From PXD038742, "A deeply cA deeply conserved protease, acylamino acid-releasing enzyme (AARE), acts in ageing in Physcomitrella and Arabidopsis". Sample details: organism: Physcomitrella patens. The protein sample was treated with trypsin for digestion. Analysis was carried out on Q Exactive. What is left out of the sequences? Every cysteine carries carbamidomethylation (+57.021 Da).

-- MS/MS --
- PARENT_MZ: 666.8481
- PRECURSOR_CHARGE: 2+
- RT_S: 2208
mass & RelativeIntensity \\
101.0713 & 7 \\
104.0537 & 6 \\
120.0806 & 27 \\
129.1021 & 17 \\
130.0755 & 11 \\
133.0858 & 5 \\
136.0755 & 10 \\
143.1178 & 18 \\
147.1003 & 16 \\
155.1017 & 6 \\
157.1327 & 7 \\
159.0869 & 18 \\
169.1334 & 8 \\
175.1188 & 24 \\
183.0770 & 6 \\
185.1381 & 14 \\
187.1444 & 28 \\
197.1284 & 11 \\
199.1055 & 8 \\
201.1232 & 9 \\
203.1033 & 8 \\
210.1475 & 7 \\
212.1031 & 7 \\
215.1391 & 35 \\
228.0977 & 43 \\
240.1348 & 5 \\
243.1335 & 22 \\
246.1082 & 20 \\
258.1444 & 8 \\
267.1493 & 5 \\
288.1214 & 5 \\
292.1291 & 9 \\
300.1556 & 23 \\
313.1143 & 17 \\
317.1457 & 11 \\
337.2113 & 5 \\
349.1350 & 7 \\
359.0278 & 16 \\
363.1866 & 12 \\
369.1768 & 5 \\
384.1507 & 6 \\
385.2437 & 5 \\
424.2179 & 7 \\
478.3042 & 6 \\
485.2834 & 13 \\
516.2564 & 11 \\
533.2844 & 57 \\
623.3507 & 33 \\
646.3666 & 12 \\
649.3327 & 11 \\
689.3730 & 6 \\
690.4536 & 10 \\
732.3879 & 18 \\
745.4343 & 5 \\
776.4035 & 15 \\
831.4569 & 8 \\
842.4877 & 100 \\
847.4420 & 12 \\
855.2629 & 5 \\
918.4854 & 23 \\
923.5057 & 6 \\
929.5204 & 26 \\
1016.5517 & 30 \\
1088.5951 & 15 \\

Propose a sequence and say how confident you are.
{"SSAASSPVIPNFR": "confident, 99%"}

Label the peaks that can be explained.
mz,ion
120.0806,immonium F
175.1188,y1
228.0977,b3-H2O
246.1082,b3
317.1457,b4
516.2564,y4-NH3
533.2844,y4
646.3666,y5
745.4343,y6
842.4877,y7
929.5204,y8
1016.5517,y9
Probable second peptide in the scan: LEGLSVAQAVSEK/2 at m/z 665.86, with b2 243.1335, b3 300.1556, y3 363.1866, y7 732.3879, y8 831.4569, y9 918.4854, y11 1088.5951